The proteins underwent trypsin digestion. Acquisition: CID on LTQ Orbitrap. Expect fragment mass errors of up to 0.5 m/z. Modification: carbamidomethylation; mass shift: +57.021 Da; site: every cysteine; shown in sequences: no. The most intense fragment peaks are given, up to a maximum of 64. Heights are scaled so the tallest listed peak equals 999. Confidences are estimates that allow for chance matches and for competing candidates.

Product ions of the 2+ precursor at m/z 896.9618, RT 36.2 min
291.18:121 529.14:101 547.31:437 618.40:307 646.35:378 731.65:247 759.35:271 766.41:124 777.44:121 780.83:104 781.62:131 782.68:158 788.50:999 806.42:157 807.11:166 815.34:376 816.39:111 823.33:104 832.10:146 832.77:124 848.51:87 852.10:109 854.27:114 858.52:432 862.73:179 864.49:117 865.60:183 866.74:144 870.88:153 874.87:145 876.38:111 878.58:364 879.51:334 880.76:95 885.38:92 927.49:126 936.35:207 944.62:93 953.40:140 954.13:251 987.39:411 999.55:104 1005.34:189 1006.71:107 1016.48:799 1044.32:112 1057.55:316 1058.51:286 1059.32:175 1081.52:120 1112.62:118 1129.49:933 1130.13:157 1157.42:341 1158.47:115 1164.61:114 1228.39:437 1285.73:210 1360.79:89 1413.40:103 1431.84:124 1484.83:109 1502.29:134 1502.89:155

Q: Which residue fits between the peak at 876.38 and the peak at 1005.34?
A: Gap 128.96: glutamate (E), residue mass 129.04.

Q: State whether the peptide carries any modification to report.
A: No modification to report.

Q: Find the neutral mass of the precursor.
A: 1791.909 Da. Working: subtract the proton mass 1.00728 from the m/z, then multiply by 2.

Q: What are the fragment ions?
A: y3 +GSK at 291.18, y6 +NAA at 547.31, y7 +A at 618.40, y8 +L at 731.65, y9 +G at 788.50, y11 +VE at 1016.48, y12 +L at 1129.49, y14 +GV at 1285.73, y18++ at 832.77, b8 at 777.44, b9 +V at 876.38, b10 +E at 1005.34, b14 at 1360.79, b16 +AA at 1502.89, y11-NH3 at 999.55, y12-NH3 at 1112.62, b7-H2O at 646.35, b8-H2O at 759.35, b9-H2O at 858.52, b10-H2O at 987.39, b16-H2O at 1484.83, b15 or y15-NH3 at 1431.84

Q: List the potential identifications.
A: EGGTYGVLVEGLANAAGSK (0.99)

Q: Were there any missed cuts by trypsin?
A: Zero.

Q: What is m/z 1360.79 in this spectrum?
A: m/z 1360.79 = b14; the first 14 residues (EGGTYGVLVEGLAN), charge 1+.

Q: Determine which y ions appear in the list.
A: y3, y6, y7, y8, y9, y11, y12, y14 and y18.

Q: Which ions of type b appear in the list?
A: b8, b9, b10, b14 and b16.